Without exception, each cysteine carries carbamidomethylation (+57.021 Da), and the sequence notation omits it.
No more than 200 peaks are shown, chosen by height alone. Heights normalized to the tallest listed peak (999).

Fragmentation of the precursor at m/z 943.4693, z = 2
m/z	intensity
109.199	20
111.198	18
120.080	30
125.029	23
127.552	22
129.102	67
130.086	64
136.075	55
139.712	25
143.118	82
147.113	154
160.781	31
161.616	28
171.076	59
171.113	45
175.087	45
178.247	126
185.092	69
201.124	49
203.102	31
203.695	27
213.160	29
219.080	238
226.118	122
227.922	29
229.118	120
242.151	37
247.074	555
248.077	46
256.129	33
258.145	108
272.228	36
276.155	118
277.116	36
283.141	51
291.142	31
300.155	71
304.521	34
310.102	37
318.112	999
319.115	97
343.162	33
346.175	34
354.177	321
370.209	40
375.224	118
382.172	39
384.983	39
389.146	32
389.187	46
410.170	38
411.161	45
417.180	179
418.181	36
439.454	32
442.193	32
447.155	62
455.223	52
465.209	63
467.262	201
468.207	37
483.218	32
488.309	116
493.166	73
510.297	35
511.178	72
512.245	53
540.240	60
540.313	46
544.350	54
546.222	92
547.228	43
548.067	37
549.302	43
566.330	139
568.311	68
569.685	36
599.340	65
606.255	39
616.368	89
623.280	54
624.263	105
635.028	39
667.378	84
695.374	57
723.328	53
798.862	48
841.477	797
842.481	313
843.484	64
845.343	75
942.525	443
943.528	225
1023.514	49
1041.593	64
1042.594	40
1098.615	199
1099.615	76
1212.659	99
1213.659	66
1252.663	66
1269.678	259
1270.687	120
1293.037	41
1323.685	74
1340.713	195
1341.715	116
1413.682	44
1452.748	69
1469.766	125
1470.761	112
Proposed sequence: DMAVEAGNGVTPQQLVEK [near certain]
Modifications: none
Theoretical neutral mass: 1884.9251 Da
Mass error: -0.6 ppm
Intensity explained: 69%
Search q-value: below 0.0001
Fragment ions: 147.11 y1 | 276.16 y2 | 375.22 y3 | 488.31 y4 | 616.37 y5 | 841.48 y7 | 1041.59 y9 | 1098.62 y10 | 1212.66 y11 | 1269.68 y12 | 1340.71 y13 | 1469.77 y14 | 247.07 b2 | 318.11 b3 | 417.18 b4 | 546.22 b5 | 845.34 b9 | 129.10 y1-18 | 130.09 y1-17 | 258.15 y2-18 | 599.34 y5-17 | 1252.66 y12-17 | 1323.69 y13-17 | 219.08 a2 | 389.19 a4 | 143.12 int AV-28 | 171.11 int AV | 201.12 int VT | 213.16 int LV | 226.12 int PQ | 229.12 int VE | 242.15 int QL | 300.16 int AVE | 354.18 int PQQ | 370.21 int QQL | 455.22 int TPQQ | 467.26 int PQQL | 566.33 int PQQLV | 695.37 int PQQLVE | 248.08 b2+i | 319.12 b3+i | 418.18 b4+i | 547.23 b5+i | 842.48 y7+i | 843.48 y7+2i | 1042.59 y9+i | 1099.62 y10+i | 1213.66 y11+i | 1270.69 y12+i | 1341.72 y13+i | 1470.76 y14+i

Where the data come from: Sampled organism(s): Prevotella intermedia ATCC 25611 = DSM 20706. Conditions of this sample: strain: ATCC 25611. Protease: trypsin. Spectra were acquired on Orbitrap Fusion Lumos.